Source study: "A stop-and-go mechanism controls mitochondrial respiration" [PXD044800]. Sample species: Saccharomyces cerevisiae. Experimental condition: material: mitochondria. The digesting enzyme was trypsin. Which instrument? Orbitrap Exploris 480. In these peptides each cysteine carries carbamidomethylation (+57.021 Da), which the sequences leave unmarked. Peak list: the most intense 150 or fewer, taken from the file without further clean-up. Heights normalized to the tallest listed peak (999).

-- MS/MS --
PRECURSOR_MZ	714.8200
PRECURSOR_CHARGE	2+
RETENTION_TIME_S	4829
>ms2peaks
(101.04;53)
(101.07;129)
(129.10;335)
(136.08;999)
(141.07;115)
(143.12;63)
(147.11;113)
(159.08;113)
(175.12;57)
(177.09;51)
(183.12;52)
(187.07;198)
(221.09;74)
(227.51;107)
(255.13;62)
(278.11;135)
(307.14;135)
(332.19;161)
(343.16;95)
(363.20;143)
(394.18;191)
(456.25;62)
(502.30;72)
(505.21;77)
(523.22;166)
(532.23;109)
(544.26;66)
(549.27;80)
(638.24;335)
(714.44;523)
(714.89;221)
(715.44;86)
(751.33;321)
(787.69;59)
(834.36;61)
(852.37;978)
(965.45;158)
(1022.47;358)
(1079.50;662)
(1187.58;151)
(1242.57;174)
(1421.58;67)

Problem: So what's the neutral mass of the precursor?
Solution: (m/z − 1.00728) × 2 = 1427.625 Da.

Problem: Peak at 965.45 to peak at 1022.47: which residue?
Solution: The peaks are 57.02 apart, matching glycine (G) with residue mass 57.02.

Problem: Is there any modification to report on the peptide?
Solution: No, there is none to report.

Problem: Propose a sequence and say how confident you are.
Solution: GEYGGITLDESCK
ID confidence: high

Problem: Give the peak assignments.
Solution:
- y1, 147.11
- y2, 307.14
- y3, 394.18
- y4, 523.22
- y5, 638.24
- y6, 751.33
- y7, 852.37
- y8, 965.45
- y9, 1022.47
- y10, 1079.50
- y11, 1242.57
- b2, 187.07
- y1-H2O, 129.10
- y4-H2O, 505.21
- y7-H2O, 834.36
- a2, 159.08
- internal-YG, 221.09
- internal-YGG, 278.11
- immonium Y, 136.08